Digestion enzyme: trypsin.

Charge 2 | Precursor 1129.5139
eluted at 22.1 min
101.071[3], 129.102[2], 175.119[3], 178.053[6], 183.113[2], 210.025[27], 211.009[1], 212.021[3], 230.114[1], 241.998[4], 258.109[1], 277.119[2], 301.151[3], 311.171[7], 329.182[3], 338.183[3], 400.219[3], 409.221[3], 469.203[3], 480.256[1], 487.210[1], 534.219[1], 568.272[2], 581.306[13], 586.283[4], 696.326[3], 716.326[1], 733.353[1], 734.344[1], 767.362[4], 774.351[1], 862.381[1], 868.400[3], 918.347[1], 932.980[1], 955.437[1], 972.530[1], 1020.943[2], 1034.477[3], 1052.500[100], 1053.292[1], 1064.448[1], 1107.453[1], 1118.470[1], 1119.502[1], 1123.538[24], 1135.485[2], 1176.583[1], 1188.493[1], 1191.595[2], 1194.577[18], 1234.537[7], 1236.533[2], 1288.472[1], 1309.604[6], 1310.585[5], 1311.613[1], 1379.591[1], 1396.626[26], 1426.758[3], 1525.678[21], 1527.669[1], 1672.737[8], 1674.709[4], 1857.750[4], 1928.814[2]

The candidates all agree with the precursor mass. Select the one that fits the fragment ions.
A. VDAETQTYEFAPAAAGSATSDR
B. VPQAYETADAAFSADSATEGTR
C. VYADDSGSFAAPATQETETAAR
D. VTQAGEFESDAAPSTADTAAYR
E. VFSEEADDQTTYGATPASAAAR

D: VTQAGEFESDAAPSTADTAAYR. Matched ions (b and y): 1 for A, 1 for B, 1 for C, 23 for D and 1 for E.

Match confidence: 99%
Peak identities: 175.119 y1+; 338.183 y2+; 409.221 y3+; 480.256 y4+; 581.306 y5+; 696.326 y6+; 767.362 y7+; 868.400 y8+; 955.437 y9+; 1052.500 y10+; 1123.538 y11+; 1194.577 y12+; 1309.604 y13+; 1396.626 y14+; 1525.678 y15+; 1672.737 y16+; 329.182 b3+; 400.219 b4+; 586.283 b6+; 733.353 b7+; 862.381 b8+; 1064.448 b10+; 1135.485 b11+; 1034.477 y10-H2O+; 1176.583 y12-H2O+; 1379.591 y14-NH3+; 1020.943 y20-NH3++; 183.113 b2-H2O+; 311.171 b3-H2O+; 568.272 b6-H2O+; 716.326 b7-NH3+; 1118.470 b11-NH3+; 230.114 internal TQ; 258.109 internal AGE; 277.119 internal EF; 301.151 internal TQA; 101.071 imm. Q